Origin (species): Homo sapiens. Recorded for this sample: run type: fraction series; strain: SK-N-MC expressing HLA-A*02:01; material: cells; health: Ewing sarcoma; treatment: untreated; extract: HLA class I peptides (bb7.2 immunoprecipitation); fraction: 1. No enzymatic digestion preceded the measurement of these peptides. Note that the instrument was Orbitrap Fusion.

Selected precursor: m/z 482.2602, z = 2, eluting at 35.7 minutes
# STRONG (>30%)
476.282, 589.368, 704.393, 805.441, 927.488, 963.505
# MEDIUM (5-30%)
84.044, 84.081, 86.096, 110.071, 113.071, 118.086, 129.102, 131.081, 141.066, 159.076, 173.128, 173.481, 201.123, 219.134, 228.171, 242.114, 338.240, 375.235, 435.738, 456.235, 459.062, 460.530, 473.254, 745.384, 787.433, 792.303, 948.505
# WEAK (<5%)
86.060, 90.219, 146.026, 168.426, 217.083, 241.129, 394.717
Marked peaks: 86.096 (Imm-L/I); 118.086 (y1+); 131.081 (a2+); 141.066 (b2-H2O+); 159.076 (b2+); 201.123 (y2-H2O+); 217.083 (internal-TD); 219.134 (y2+); 242.114 (b3-H2O+); 375.235 (y3+); 473.254 (precursor-H2O++); 476.282 (y4+); 589.368 (y5+); 704.393 (y6+); 745.384 (b7+); 787.433 (y7-H2O+); 805.441 (y7+); 963.505 (precursor+)
Proposed peptides: {"GTTDITRTV": "99%"}
Elemental formula: C39H70N12O16 | Precursor mass error: +2.7 ppm | Share of listed intensity explained: 64% | Cleavages seen: 7 of 8 | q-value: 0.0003 | Protein match: Xaa-Pro aminopeptidase 2 (XPNPEP2, O43895) | Protein's organism: Homo sapiens